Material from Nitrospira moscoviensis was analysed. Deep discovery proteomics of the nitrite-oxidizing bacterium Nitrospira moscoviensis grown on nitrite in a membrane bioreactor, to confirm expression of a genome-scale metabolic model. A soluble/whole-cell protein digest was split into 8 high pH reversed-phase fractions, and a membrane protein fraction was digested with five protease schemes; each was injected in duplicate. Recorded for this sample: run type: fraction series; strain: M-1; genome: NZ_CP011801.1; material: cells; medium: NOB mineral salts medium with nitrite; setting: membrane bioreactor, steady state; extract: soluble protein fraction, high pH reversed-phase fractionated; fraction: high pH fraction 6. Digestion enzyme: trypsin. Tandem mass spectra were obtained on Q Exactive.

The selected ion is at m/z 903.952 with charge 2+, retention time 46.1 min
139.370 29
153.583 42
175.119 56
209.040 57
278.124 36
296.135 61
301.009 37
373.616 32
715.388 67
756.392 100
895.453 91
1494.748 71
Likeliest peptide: ASHPEVEWRPIAQMR
Certainty: 60%
Observed mass: 1805.889 Da
Annotation:
y1	175.119
b3-H2O	278.124
b3	296.135
y6	715.388
y12^2	756.392
precursor-NH3^2	895.453
y12-NH3	1494.748